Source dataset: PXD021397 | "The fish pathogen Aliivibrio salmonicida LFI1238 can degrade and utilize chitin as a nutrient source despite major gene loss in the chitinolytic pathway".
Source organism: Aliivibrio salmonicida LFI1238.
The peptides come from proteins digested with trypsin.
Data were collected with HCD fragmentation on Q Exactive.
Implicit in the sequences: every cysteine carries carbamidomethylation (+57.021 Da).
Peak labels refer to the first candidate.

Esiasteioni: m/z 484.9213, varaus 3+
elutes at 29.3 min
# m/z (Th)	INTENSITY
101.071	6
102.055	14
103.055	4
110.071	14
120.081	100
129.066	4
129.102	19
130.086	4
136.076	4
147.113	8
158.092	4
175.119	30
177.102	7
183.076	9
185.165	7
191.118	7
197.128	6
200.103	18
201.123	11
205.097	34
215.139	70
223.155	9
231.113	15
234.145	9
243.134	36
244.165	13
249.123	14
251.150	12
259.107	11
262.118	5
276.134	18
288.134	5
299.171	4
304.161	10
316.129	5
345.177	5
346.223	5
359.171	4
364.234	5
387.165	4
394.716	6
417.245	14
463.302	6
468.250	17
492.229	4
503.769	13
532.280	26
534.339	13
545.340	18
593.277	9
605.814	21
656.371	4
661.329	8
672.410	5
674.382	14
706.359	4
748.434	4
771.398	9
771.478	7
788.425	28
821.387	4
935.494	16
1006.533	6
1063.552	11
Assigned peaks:
* 101.071 = int(GA-CO)
* 102.055 = E immonium
* 120.081 = F immonium
* 129.066 = int(GA)
* 158.092 = y(1)-NH3
* 175.119 = y(1)
* 177.102 = int(FG-CO)
* 205.097 = int(FG)
* 215.139 = a(2)
* 243.134 = b(2)
* 262.118 = int(FN)
* 276.134 = int(FGA)
* 304.161 = y(2)
* 394.716 = y(6)(2+)
* 417.245 = y(3)
* 468.250 = y(7)(2+)
* 503.769 = y(8)(2+)
* 532.280 = y(9)(2+)
* 545.340 = y(4)
* 605.814 = y(10)(2+)
* 656.371 = y(5)-H2O
* 661.329 = y(11)-H2O(2+)
* 674.382 = y(5)
* 771.398 = y(6)-NH3
* 788.425 = y(6)
* 935.494 = y(7)
* 1006.533 = y(8)
* 1063.552 = y(9)
Likeliest peptide: IEFGAFNEKLER, secure, 99%
Mass error: +0.8 ppm
Explained intensity: 66%
Protein's organism: Aliivibrio salmonicida
Order not fixed by the main ion series: I1-E2
Another precursor seems to contribute: HILVAVDLTEESK [z=3] - y(1) 147.113, y(2) 234.145, b(2) 251.150, b(3) 364.234, b(4) 463.302, y(4) 492.229, b(5) 534.339, y(5) 593.277, y(6) 706.359, b(7) 748.434, y(7) 821.387